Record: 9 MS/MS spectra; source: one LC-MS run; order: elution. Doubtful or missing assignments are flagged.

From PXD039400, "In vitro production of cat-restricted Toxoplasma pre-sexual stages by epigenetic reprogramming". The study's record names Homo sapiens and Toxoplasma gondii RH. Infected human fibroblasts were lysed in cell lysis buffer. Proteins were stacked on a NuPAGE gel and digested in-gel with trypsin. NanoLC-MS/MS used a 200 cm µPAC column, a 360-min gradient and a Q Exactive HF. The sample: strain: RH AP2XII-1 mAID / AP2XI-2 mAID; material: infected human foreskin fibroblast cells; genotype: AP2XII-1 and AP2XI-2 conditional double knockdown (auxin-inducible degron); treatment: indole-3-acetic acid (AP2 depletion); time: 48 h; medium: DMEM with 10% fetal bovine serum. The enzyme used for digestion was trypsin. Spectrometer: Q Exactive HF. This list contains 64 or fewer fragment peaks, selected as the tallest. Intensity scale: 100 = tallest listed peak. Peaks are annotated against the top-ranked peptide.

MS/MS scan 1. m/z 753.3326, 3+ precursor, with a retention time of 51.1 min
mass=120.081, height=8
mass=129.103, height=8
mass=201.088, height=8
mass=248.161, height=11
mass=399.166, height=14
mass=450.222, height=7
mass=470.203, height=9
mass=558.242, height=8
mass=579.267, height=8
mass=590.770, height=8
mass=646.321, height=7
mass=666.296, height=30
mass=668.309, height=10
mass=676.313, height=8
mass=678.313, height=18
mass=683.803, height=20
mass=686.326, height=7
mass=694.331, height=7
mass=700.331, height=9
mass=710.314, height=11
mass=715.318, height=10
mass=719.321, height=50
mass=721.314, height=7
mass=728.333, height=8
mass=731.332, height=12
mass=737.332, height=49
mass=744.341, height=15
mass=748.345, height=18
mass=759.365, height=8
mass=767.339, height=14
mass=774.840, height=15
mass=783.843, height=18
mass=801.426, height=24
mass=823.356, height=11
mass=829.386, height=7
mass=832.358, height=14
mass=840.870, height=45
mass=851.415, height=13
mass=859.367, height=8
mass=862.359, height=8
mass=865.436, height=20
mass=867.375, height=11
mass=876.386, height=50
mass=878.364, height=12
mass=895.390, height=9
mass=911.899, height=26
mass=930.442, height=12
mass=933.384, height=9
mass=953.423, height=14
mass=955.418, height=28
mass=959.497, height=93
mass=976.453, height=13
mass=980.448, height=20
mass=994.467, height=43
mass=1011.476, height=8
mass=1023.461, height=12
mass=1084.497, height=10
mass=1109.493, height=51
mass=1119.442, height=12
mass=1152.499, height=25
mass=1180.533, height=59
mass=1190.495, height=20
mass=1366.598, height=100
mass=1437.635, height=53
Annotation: 120.081 -> F immonium | 129.103 -> y1-H2O | 201.088 -> b2 | 248.161 -> y2 | 450.222 -> y4 | 579.267 -> y5 | 590.770 -> y11(2+) | 666.296 -> y6 | 683.803 -> y13(2+) | 710.314 -> y14-H2O(2+) | 719.321 -> y14(2+) | 737.332 -> y7 | 774.840 -> y15-H2O(2+) | 783.843 -> y15(2+) | 832.358 -> y16-NH3(2+) | 840.870 -> y16(2+) | 865.436 -> y8 | 867.375 -> y17-H2O(2+) | 876.386 -> y17(2+) | 895.390 -> b18-H2O(2+) | 911.899 -> y18(2+) | 955.418 -> y19(2+) | 976.453 -> y9-H2O | 994.467 -> y9 | 1109.493 -> y10 | 1180.533 -> y11 | 1366.598 -> y13 | 1437.635 -> y14
First choice: EAFSAANEAGEADEKASESDTK with an M+1 precursor
Match confidence: 99%
Runners-up: -
Molecular formula: C91H141N25O42; Monoisotopic mass: 2255.9666 Da; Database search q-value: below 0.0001; Protein match: Tubulin-specific chaperone A (BN1205_050570, A0A0F7UU83)

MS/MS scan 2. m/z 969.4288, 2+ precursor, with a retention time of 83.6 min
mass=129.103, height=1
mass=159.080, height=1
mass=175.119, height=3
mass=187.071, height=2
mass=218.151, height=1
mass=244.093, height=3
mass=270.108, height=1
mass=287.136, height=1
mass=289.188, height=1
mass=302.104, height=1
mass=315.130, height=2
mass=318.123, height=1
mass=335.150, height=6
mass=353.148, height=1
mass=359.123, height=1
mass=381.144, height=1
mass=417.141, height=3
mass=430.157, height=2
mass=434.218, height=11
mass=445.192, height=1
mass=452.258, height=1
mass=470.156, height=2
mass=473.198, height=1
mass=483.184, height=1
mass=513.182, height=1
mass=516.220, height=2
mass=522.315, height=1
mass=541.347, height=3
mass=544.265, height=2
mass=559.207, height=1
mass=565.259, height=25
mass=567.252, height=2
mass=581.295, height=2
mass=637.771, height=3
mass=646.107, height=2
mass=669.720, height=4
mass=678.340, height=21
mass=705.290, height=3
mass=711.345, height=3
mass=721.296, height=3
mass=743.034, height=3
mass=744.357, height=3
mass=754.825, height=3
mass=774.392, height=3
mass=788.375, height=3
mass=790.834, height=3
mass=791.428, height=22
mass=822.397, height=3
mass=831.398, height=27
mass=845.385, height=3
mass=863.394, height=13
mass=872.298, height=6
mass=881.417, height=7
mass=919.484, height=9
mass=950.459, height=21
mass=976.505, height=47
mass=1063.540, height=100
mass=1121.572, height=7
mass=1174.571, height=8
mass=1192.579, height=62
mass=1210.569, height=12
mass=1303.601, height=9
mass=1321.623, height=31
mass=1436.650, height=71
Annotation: 175.119 -> y1 | 187.071 -> b2 | 244.093 -> internal GGE | 287.136 -> a4 | 315.130 -> b4 | 318.123 -> y2-NH3 | 335.150 -> y2 | 359.123 -> internal GGED | 434.218 -> y3 | 483.184 -> b6-H2O | 565.259 -> y4 | 678.340 -> y5 | 791.428 -> y6 | 919.484 -> y7 | 976.505 -> y8 | 1063.540 -> y9 | 1174.571 -> y10-H2O | 1192.579 -> y10 | 1321.623 -> y11 | 1436.650 -> y12
First choice: GEAGGEDEESGQLLMVC[Carbamidomethyl]R with an M+1 precursor
Match confidence: 99%
Runners-up: -
Molecular formula: C76H125N23O32S2; Monoisotopic mass: 1935.8302 Da; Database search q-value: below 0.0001; Protein match: RNA binding protein, putative (BN1205_000150, B9QR64)

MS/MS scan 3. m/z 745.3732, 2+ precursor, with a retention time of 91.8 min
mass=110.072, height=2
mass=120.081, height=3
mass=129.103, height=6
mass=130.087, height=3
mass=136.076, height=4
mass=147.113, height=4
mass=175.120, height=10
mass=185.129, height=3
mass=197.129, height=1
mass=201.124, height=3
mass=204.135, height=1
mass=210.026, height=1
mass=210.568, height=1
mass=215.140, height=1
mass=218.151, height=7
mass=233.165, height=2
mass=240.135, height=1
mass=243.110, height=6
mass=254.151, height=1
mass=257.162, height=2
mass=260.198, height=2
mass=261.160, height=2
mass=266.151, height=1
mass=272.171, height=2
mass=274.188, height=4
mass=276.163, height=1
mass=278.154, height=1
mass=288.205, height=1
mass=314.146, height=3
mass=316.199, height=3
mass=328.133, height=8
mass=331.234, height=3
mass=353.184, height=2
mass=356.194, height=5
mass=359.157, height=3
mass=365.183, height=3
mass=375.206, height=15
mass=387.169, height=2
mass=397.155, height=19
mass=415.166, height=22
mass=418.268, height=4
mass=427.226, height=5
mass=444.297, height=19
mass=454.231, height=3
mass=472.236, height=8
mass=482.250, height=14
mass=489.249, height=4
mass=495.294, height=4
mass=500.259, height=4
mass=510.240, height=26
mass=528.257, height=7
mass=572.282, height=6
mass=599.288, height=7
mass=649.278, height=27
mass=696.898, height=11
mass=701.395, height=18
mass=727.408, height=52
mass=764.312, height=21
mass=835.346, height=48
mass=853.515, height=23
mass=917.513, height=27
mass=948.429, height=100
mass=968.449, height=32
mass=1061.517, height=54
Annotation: 129.103 -> y1-H2O | 130.087 -> y1-NH3 | 147.113 -> y1 | 185.129 -> b2 | 243.110 -> internal NQ | 278.154 -> y2 | 314.146 -> internal ANQ | 356.194 -> internal NQL | 375.206 -> y3 | 427.226 -> b4 | 489.249 -> y4 | 649.278 -> y5 | 764.312 -> y6 | 835.346 -> y7 | 948.429 -> y8 | 1061.517 -> y9
First choice: LANQLLADC[Carbamidomethyl]NPMK with an M+2 precursor
Match confidence: 98%
Runners-up: -
Molecular formula: C62H106N18O20S2; Monoisotopic mass: 1486.7272 Da; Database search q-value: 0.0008; Protein match: Ubiquitin carboxyl-terminal hydrolase family 2 protein (BN1205_083190, V4ZIR0)

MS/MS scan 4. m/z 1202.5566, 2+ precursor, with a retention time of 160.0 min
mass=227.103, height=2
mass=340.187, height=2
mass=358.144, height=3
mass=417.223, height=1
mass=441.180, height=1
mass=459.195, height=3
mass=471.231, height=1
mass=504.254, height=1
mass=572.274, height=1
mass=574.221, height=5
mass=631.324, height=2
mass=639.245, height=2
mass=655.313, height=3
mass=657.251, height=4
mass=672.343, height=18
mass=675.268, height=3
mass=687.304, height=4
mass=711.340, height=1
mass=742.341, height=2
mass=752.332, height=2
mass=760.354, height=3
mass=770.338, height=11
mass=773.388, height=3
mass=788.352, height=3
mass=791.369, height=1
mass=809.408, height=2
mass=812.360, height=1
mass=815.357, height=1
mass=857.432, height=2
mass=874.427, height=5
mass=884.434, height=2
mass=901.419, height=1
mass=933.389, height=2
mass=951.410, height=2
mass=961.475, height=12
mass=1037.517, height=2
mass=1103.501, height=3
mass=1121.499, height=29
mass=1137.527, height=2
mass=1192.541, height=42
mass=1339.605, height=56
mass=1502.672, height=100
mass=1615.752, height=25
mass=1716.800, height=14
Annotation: 227.103 -> internal PE | 340.187 -> b3 | 358.144 -> internal PEM | 417.223 -> y4 | 459.195 -> internal PEMT | 471.231 -> b4 | 504.254 -> y5 | 572.274 -> b5 | 574.221 -> internal PEMTD | 655.313 -> y7-NH3 | 672.343 -> y7 | 675.268 -> internal PEMTDT | 687.304 -> b6 | 760.354 -> a7 | 770.338 -> b7-H2O | 773.388 -> y8 | 788.352 -> b7 | 874.427 -> y9 | 961.475 -> y10 | 1103.501 -> y11-H2O | 1121.499 -> y11 | 1192.541 -> y12 | 1339.605 -> y13 | 1502.672 -> y14 | 1615.752 -> y15 | 1716.800 -> y16
First choice: LPEMTDTIYFAC[Carbamidomethyl]STTPASGANR with an M+1 precursor
Match confidence: 99%
Runners-up: -
Molecular formula: C102H159N27O36S2; Monoisotopic mass: 2402.0882 Da; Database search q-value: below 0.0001; Protein match: SRS52A (BN1205_100430, B6K9I7)

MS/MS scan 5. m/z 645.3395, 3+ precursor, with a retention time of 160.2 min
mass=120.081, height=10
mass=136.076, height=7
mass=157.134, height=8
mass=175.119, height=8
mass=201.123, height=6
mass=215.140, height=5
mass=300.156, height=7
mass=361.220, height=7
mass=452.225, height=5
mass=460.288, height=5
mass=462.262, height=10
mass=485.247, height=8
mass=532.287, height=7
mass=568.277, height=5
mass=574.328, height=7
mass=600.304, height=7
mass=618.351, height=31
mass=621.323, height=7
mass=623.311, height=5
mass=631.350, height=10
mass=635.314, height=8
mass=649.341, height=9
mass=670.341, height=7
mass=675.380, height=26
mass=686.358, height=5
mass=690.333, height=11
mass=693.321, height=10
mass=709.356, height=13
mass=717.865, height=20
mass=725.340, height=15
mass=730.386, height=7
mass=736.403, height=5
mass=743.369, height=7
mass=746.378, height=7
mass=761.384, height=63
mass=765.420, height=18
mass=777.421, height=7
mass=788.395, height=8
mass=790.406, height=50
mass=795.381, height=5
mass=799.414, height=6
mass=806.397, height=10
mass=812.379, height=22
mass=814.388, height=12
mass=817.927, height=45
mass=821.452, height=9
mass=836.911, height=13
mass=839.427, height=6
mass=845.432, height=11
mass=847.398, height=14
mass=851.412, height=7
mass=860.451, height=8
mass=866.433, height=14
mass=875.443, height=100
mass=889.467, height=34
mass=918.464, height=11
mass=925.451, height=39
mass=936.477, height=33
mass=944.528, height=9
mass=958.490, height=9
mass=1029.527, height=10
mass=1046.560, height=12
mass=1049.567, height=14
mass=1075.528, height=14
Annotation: 157.134 -> a2 | 175.119 -> y1 | 300.156 -> b3 | 361.220 -> y3 | 460.288 -> y4 | 574.328 -> y5 | 649.341 -> y12(2+) | 675.380 -> y6 | 709.356 -> y13-NH3(2+) | 717.865 -> y13(2+) | 736.403 -> b7 | 761.384 -> y14(2+) | 812.379 -> y7 | 817.927 -> y15(2+) | 866.433 -> y16-H2O(2+) | 875.443 -> y16(2+)
First choice: ALDLSHVTSVVDTNVSVR, carrying a sodium ion in place of a proton (+21.982 Da) at an undetermined site
Match confidence: 90%
Runners-up: -
Protein match: L-lactate dehydrogenase (BN1205_023290, A0A0F7UY31)

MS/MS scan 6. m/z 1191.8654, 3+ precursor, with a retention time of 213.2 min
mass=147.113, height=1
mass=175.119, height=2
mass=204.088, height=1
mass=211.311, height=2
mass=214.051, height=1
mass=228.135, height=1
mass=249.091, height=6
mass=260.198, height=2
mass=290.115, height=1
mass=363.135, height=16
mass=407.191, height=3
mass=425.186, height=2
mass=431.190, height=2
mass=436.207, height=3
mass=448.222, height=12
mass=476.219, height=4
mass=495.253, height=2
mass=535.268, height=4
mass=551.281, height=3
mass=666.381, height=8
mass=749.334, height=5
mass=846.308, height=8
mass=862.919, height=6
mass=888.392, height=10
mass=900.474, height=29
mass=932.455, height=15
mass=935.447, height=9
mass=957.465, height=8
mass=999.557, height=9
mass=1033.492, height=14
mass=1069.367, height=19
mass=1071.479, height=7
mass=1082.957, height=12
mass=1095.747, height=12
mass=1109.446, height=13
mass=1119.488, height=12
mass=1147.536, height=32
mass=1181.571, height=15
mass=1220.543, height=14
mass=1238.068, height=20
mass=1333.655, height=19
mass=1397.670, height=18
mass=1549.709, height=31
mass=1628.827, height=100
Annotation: 147.113 -> y1 | 228.135 -> internal NI | 249.091 -> b2 | 260.198 -> y2 | 363.135 -> b3 | 407.191 -> internal GSYV | 448.222 -> a4 | 476.219 -> b4 | 666.381 -> y6 | 900.474 -> y8 | 999.557 -> y9 | 1549.709 -> y28(2+) | 1628.827 -> y15
First choice: TM[Oxidation]NISC[Carbamidomethyl]VDYN[Deamidated]GGFAC[Carbamidomethyl]THPSTNMVVAYGSYVLK
Match confidence: 85%
Runners-up: -
Molecular formula: C154H233N39O51S4; Monoisotopic mass: 3572.5720 Da

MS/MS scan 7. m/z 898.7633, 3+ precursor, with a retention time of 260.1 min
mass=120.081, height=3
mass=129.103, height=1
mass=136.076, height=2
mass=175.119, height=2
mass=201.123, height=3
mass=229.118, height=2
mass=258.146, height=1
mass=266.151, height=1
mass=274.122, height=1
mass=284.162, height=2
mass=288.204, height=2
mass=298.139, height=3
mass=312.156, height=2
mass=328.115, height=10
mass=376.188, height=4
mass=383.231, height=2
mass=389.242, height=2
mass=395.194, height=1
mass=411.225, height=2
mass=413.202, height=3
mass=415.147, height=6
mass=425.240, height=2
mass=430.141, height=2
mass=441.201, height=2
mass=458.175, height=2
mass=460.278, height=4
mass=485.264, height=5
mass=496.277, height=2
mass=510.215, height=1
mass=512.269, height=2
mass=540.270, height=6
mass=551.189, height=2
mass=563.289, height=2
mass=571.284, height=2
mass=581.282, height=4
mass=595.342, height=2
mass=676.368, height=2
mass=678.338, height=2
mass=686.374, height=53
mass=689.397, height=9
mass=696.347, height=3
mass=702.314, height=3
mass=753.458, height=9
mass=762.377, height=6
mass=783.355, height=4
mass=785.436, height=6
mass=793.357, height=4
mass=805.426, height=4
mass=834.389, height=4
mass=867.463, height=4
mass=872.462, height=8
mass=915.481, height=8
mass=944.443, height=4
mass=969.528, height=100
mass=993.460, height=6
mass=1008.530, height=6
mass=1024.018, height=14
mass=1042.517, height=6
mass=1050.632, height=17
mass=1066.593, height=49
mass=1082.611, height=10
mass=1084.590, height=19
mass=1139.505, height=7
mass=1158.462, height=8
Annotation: 120.081 -> F immonium | 129.103 -> y1-H2O | 201.123 -> a2 | 229.118 -> b2 | 258.146 -> y2-H2O | 266.151 -> internal VSP-H2O | 284.162 -> internal VSP | 298.139 -> internal PEA | 328.115 -> internal PDD | 376.188 -> b3 | 389.242 -> y3 | 411.225 -> internal PEAL | 413.202 -> internal DLPS | 415.147 -> internal SPDD | 441.201 -> internal PDDL | 460.278 -> y4 | 485.264 -> y9(2+) | 540.270 -> internal PEALE | 686.374 -> y6 | 785.436 -> y7 | 872.462 -> y8 | 969.528 -> y9 | 1082.611 -> y10
First choice: DLFFGAC[Carbamidomethyl]DATVSPDDLPSVPEALEK with an M+1 precursor
Match confidence: 90%
Runners-up: -
Molecular formula: C119H181N27O42S; Monoisotopic mass: 2692.2578 Da; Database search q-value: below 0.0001; Protein match: Glyceraldehyde-3-phosphate dehydrogenase (BN1205_016300, V5BMS8)

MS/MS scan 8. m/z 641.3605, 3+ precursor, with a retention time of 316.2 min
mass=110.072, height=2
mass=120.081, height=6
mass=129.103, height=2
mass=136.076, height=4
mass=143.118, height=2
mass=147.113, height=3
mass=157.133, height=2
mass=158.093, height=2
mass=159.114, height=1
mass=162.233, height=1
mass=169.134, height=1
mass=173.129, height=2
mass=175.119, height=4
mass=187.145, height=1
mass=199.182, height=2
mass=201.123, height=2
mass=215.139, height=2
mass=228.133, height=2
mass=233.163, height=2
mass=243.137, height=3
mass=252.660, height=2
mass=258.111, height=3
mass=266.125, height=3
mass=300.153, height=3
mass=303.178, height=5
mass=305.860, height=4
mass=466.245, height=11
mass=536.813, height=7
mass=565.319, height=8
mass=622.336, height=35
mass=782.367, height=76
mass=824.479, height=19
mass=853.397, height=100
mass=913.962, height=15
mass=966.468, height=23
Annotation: 136.076 -> Y immonium | 157.133 -> a2 | 158.093 -> y1-NH3 | 173.129 -> internal SL-CO | 175.119 -> y1 | 187.145 -> internal TL-CO | 201.123 -> internal SL | 215.139 -> internal TL | 303.178 -> y3 | 466.245 -> y4 | 565.319 -> y5 | 622.336 -> y6 | 782.367 -> y7 | 824.479 -> b9-H2O | 853.397 -> y8 | 966.468 -> y9
First choice: LATLVGSLSLLAC[Carbamidomethyl]GVYGAR with an M+1 precursor
Match confidence: 90%
Runners-up: -
Molecular formula: C85H145N23O25S; Monoisotopic mass: 1920.0503 Da; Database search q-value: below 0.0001; Protein match: ATPase, AAA family domain-containing protein (BN1205_062690, B6KM09)

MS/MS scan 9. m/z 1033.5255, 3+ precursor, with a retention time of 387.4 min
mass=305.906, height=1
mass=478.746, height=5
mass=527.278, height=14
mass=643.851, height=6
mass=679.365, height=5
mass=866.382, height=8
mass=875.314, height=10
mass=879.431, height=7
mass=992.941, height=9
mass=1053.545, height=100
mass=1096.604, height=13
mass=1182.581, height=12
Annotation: 478.746 -> y8(2+) | 527.278 -> y9(2+) | 1053.545 -> y9 | 1182.581 -> y10
First choice: TSVGTLLDSLVEAAVAEATSEPPQVNTQNR with an M+1 precursor
Match confidence: 60%
Runners-up: -